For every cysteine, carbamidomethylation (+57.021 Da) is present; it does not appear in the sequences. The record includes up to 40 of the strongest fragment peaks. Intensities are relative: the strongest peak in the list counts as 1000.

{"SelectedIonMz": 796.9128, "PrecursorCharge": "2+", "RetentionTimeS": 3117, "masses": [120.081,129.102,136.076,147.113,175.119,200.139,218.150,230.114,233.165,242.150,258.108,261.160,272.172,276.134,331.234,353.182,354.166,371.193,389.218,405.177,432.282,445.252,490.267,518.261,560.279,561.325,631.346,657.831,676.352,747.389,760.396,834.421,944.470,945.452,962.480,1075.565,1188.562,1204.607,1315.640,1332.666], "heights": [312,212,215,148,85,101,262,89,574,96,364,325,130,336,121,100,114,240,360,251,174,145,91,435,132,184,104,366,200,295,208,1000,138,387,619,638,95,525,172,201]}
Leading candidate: IFQELQSADETIAK
Certainty: 99%
Modifications: none | Precursor error: +1.1 ppm | Intensity explained: 89% | Protein: diguanylate cyclase (SMUL_0757, A0AA86AM56) | Location: 129-142 | Neutral mass: 1591.811 Da
Identified fragments: 834.42 is y8; 1075.57 is y10; 962.48 is y9; 233.17 is a2; 1204.61 is y11; 518.26 is b4; 945.45 is y9-NH3; 657.83 is y12-H2O 2+; 258.11 is int(QE); 389.22 is b3; 276.13 is int(FQ); 261.16 is b2; 120.08 is immonium F; 747.39 is y7; 218.15 is y2; 405.18 is int(FQE); 371.19 is int(QEL); 129.10 is y1-H2O; 1332.67 is y12; 676.35 is y6; 561.33 is y5; 432.28 is y4; 1315.64 is y12-NH3; 147.11 is y1; 944.47 is y9-H2O; 331.23 is y3; 631.35 is b5; 200.14 is y2-H2O; 353.18 is int(QEL-H2O); 242.15 is int(LQ); 490.27 is a4; 230.11 is int(QE-CO)

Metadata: The study's record names Sulfurospirillum multivorans and Sulfurospirillum cavolei NBRC 109482. Recorded for this sample: material: cells; extract: crude extract, short SDS gel cleanup. The proteins had been digested by trypsin. MS instrument: Orbitrap Fusion | fragmentation: HCD.